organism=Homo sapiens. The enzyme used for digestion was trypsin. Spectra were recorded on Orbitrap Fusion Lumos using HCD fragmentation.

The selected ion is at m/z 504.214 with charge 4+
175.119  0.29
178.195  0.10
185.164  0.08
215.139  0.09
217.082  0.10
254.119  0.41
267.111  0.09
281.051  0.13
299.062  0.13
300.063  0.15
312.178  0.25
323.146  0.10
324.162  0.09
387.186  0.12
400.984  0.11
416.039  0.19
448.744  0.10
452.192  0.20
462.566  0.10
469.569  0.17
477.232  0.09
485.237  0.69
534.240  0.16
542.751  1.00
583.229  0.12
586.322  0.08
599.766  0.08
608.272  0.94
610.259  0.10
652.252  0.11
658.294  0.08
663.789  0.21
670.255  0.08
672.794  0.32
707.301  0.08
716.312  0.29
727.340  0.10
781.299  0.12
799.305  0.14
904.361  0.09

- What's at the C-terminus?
  The residue is arginine (R).

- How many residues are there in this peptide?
  It has 16 residues.

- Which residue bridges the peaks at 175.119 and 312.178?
  Gap: 137.059 | Match: histidine (H) | Residue mass: 137.059

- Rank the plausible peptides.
  - GQHEMSEMDGRWEEHR, 0.99

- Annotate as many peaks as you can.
  542.751 (y8^2+) | 608.272 (y9^2+) | 485.237 (y7^2+) | 672.794 (y10^2+) | 716.312 (y11^2+) | 175.119 (y1) | 312.178 (y2) | 663.789 (y10-H2O^2+) | 452.192 (b4) | 534.240 (y8-NH3^2+) | 799.305 (b7) | 781.299 (b7-H2O) | 583.229 (b5) | 652.252 (b6-H2O) | 217.082 (int. SE) | 610.259 (y14^3+) | 323.146 (b3) | 267.111 (int. HE) | 599.766 (y9-NH3^2+) | 707.301 (y11-H2O^2+) | 670.255 (b6)

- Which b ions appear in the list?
  b3, b4, b5, b6 and b7.